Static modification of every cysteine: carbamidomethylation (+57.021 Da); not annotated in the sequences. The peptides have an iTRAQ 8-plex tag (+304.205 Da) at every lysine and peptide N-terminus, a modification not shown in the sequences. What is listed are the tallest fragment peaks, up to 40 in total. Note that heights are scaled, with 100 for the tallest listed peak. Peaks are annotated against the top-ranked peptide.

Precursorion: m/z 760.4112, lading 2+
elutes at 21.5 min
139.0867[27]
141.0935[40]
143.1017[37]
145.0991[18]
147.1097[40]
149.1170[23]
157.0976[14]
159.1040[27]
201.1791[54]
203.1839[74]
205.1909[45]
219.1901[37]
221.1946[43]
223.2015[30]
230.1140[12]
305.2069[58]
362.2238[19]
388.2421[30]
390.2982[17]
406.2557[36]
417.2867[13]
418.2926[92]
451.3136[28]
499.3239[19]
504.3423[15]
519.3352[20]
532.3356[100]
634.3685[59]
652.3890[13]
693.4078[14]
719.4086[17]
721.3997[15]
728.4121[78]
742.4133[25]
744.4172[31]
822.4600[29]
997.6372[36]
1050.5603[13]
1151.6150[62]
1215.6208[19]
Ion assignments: y1 (451.3136), y3 (652.3890), b1 (406.2557), b2 (519.3352), b3 (634.3685), b4 (721.3997), y5-CH4SO (822.4600), y7-CH4SO (1050.5603), a4 (693.4078), precursor-CH4SO++ (728.4121)
Putative peptide: TLDSM(+15.99)NSK
Est. probability: 90%
Modified residues: oxidation on M5; Formula: C49[13C]14H110N16[15N]2O22S; Share of listed intensity explained: 22%; Bond coverage: 6 of 7

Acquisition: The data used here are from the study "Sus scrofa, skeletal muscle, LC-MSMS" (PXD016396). Origin (species): Sus scrofa domesticus. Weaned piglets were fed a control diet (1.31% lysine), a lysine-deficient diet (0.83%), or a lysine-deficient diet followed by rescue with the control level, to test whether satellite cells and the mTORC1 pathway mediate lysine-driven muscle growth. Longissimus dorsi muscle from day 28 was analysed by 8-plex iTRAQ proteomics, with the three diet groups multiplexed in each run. The sample: run type: fraction series; strain: Duroc x Landrace x Large White crossbred; material: longissimus dorsi skeletal muscle; multiplexed diets: control (1.31% lysine), lysine deficiency (0.83% lysine), lysine rescue, pooled reference; fraction: 8. The protease here was trypsin. Spectra were recorded on Orbitrap Fusion using HCD fragmentation.